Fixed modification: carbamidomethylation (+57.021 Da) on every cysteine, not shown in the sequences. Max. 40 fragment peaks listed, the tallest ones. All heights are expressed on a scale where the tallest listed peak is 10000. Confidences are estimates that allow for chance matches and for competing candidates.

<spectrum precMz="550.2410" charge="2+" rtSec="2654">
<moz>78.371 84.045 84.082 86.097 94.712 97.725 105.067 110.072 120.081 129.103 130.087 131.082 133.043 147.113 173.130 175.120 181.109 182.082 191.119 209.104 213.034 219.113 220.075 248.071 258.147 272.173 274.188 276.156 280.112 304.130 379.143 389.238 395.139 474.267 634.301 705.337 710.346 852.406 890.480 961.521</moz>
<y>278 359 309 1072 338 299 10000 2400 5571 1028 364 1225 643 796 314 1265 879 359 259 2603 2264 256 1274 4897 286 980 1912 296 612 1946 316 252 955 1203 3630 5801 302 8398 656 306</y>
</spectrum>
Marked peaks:
84.05 imm. E-H2O
120.08 imm. F
133.04 imm. C(cam)
175.12 y(1)
191.12 int(FA-CO)
219.11 int(FA)
220.08 a(2)
248.07 b(2)
274.19 y(2)
379.14 int(CFA)
395.14 b(3)
474.27 y(4)
634.30 y(5)
705.34 y(6)
852.41 y(7)
Call: SCFACAEVR
Match probability: 0.99
Elemental formula: C44H70N14O15S2
Precursor mass error: +8.0 ppm
Bond coverage: 6 of 8
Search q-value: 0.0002
Protein: Cysteine and glycine-rich protein (muscle Lim 1.2, I2G9D7)
Location: 32-40
Species: Nematostella vectensis

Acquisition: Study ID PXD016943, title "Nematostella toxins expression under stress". The sample comes from Nematostella vectensis. The sample: material: whole polyps (3 females pooled); strain: North Carolina population; treatment: control (20 °C, normal conditions). Protein digestion was performed with trypsin. Instrument: Q Exactive, HCD.